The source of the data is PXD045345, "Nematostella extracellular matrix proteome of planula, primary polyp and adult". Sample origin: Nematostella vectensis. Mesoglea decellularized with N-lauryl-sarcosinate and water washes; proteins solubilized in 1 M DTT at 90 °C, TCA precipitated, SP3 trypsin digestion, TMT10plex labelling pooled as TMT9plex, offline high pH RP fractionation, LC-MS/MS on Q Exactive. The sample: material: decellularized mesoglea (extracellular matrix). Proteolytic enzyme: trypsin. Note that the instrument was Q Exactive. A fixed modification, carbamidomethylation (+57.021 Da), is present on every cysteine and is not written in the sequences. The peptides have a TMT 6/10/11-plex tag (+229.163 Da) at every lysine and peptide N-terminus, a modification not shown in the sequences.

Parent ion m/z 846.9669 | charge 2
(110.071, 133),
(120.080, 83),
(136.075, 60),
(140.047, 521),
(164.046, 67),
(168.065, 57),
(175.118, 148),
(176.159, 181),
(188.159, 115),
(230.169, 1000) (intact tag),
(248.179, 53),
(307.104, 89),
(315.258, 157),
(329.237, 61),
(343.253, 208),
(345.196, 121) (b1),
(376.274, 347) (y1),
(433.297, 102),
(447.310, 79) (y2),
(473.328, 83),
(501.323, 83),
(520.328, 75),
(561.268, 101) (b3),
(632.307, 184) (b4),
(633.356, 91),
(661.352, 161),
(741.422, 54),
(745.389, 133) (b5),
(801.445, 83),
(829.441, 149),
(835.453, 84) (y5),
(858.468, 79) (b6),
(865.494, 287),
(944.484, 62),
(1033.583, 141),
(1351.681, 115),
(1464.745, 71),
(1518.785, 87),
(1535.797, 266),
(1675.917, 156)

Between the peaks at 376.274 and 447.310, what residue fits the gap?
The match is alanine (A): gap 71.036, residue mass 71.037.

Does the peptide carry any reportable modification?
No, none to report.

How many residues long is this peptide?
A total of 11 residues.

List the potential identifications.
DSEAIIMEQAK
How sure: 99%
Alternatives: none